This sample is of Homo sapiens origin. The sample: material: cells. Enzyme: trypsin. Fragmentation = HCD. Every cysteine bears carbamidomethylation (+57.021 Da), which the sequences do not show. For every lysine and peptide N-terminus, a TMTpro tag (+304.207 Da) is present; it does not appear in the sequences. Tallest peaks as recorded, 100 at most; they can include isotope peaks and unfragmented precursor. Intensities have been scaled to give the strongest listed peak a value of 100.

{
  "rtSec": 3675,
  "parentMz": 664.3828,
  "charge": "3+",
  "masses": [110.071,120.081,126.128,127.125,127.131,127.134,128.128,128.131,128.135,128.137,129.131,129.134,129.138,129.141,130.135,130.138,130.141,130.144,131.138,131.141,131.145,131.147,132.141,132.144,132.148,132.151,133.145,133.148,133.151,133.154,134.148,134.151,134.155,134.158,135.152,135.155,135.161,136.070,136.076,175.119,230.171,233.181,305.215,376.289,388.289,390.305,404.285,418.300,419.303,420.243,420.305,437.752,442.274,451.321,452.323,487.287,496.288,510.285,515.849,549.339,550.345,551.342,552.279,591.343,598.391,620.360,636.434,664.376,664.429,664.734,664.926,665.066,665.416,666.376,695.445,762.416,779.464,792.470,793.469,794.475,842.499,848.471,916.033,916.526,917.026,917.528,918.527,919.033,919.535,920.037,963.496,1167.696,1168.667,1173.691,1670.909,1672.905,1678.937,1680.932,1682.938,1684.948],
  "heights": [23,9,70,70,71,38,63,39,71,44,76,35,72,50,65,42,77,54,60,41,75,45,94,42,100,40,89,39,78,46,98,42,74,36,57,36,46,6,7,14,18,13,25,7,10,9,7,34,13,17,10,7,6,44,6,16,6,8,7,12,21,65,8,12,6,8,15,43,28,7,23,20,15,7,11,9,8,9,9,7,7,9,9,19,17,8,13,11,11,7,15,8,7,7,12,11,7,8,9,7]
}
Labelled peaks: 132.148 (reporter), 134.148 (reporter), 132.141 (reporter), 133.145 (reporter), 133.151 (reporter), 130.141 (reporter), 129.131 (reporter), 131.145 (reporter), 134.155 (reporter), 129.138 (reporter), 127.131 (reporter), 128.135 (reporter), 126.128 (reporter), 127.125 (reporter), 130.135 (reporter), 128.128 (reporter), 131.138 (reporter), 135.152 (reporter), 130.144 (reporter), 129.141 (reporter), 135.161 (reporter), 133.154 (reporter), 131.147 (reporter), 128.137 (reporter), 451.321 (y1), 132.144 (reporter), 134.151 (reporter), 130.138 (reporter), 131.141 (reporter), 132.151 (reporter), 128.131 (reporter), 133.148 (reporter), 127.134 (reporter), 135.155 (reporter), 134.158 (reporter), 129.134 (reporter), 305.215 (intact tag), 695.445 (y3), 762.416 (b4), 120.081 (immonium F), 552.279 (b2), 452.323 (y1 iso1), 598.391 (y2)
Peptide: SCPLPAPTPAPFK
How sure: fairly confident, 90%
Chemical formula: C80[13C]14H149N17[15N]4O23S | Error: +2.9 ppm | Share of listed intensity explained: 75% | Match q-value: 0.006 | Protein match: von Willebrand factor A domain-containing protein 5B2 (VWA5B2, Q8N398) | Protein's organism: Homo sapiens | Precursor neutral mass: 1990.127 Da | Order taken from the database: S1-C2, P3-L4, P5-A10